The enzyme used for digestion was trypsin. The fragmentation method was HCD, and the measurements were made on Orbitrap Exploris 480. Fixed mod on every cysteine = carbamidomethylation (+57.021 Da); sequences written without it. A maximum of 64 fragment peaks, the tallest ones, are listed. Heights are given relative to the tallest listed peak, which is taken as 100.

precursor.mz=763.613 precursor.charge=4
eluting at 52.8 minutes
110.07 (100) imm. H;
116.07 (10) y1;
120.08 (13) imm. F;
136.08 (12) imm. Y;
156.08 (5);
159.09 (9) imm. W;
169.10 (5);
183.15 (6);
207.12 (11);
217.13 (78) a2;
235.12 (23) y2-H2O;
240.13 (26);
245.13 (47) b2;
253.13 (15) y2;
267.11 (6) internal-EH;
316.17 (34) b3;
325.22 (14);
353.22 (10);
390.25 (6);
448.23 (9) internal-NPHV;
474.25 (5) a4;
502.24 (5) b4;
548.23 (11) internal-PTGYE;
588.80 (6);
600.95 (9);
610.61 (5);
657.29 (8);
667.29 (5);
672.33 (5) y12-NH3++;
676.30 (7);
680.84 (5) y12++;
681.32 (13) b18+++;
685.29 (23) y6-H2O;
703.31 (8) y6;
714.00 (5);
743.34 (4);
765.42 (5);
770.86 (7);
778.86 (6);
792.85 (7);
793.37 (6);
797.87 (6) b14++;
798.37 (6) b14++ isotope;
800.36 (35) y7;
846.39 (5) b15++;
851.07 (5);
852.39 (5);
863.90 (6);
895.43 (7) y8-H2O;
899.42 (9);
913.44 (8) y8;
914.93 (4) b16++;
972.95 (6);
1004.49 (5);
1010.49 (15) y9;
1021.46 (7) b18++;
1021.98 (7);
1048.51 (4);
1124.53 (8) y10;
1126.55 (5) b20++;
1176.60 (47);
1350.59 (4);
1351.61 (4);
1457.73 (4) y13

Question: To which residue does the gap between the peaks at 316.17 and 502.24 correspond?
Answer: The residue mass of tryptophan (W) is 186.08, which matches the gap of 186.07.

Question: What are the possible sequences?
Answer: {"PFAWGDGNHTLFHNPHVNPLPTGYEHP": "99%"}

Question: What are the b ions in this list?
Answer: b2, b3, b4, b14, b15, b16, b18 and b20.